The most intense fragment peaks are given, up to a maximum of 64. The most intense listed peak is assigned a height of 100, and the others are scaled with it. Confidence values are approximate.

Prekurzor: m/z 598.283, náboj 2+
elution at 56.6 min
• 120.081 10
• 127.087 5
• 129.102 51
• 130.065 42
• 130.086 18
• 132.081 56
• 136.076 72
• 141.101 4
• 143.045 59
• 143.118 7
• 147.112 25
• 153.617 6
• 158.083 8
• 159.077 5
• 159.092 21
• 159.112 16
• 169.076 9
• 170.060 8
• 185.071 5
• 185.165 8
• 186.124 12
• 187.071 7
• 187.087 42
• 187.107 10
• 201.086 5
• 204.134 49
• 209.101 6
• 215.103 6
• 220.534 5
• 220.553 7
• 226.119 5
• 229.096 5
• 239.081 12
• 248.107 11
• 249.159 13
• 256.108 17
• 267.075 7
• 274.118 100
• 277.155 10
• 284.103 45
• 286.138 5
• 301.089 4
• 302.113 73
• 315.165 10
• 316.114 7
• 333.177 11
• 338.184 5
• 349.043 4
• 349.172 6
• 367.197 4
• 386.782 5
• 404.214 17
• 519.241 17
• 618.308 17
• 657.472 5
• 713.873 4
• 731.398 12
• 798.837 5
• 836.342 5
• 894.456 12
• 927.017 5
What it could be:
1. DWYIVDAEGK (firm, 99%)
Elemental formula: C55H78N12O18
Monoisotopic mass: 1194.5557 Da
Bond coverage: 8 of 9
Residues the ladder does not order: D1-W2
Ions assigned: {"274.118": "a2", "302.113": "b2", "136.076": "immonium Y", "129.102": "y1-H2O", "204.134": "y2", "284.103": "b2-H2O", "147.112": "y1", "159.092": "immonium W", "130.086": "y1-NH3", "618.308": "y6", "519.241": "y5", "404.214": "y4", "249.159": "internal YI-CO", "186.124": "y2-H2O", "894.456": "y8", "731.398": "y7", "333.177": "y3", "315.165": "y3-H2O", "277.155": "internal YI", "187.107": "y2-NH3", "187.071": "internal DA", "316.114": "internal DAE", "215.103": "internal VD", "201.086": "internal AE", "286.138": "internal VDA", "159.077": "internal DA-CO"}

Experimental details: Organisms in this study: Aeromonas bestiarum and Aeromonas rivuli. The sample: strain: DSM 13956; material: culture supernatant (secretome); medium: M9 minimal medium with amorphous chitin 0.5 g/L. Proteolysis was carried out with trypsin. Run on Q Exactive HF, fragmented with HCD.